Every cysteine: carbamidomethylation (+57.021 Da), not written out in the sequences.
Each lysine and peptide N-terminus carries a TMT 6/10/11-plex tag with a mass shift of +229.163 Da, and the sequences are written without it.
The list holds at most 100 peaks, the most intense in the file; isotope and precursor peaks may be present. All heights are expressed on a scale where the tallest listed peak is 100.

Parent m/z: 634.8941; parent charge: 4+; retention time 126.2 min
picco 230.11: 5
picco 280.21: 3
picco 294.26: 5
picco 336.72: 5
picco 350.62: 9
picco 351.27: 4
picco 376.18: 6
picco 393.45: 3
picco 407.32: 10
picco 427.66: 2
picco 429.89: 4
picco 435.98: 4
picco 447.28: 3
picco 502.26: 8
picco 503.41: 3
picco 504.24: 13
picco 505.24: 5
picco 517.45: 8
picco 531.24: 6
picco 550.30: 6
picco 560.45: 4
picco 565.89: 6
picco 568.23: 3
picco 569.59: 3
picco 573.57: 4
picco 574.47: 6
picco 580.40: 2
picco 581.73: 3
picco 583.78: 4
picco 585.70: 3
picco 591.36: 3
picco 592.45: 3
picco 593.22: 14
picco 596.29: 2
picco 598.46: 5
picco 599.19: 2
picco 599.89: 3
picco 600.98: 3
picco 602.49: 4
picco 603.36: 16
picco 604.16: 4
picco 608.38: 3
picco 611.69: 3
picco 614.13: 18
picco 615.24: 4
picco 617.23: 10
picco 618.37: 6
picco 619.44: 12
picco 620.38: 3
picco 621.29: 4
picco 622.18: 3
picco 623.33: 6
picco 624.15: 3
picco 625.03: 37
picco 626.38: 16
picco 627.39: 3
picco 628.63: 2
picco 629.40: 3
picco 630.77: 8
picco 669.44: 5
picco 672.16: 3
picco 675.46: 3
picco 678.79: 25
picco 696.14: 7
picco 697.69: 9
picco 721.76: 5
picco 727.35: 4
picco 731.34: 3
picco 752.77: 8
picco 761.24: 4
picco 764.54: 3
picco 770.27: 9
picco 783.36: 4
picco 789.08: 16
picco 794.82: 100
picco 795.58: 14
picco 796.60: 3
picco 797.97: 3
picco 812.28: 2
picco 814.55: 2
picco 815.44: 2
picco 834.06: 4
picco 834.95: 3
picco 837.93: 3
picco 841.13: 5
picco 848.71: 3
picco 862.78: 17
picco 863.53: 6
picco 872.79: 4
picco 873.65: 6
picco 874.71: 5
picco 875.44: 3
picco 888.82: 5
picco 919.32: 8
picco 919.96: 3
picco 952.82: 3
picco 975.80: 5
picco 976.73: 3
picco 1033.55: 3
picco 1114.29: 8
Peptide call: KILGYIKSGQQEGAK (confidence 0.99)
Mods: only the fixed ones; Chemical formula: C104[13C]16H202N24[15N]4O30; Theoretical neutral mass: 2535.5560 Da; Error: -3.4 ppm; Explained intensity: 18%; Backbone bonds with an ion: 5 of 14; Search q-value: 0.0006; Protein match: Aldehyde dehydrogenase, mitochondrial (Aldh2, P11884); Protein positions: 371-385; Species: Rattus norvegicus; Precursor neutral mass: 2535.547 Da; Order not fixed by the main ion series: K1-I2, G4-E12
Fragment annotation: {"376.18": "y1", "447.28": "y2", "504.24": "y3", "862.78": "y12^2", "919.32": "y13^2", "350.62": "b2^2", "407.32": "b3^2", "678.79": "b12^3", "697.69": "b13^3", "517.45": "y8^2 or b5^2", "630.77": "prec-H2O^4", "505.24": "y3 isotope"}

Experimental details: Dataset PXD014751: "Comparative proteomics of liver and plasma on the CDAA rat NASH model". The sample originates from Rattus norvegicus. Sample details: strain: Han Wistar (RjHan:WI); time: 12 weeks on diet; diet: CDAA and CSAA animals mixed in one TMT plex. Proteins were digested with trypsin. Peptides were fragmented with CID and the spectra were recorded on Orbitrap Fusion Lumos. The fragment scans are low resolution (about ±0.5 m/z).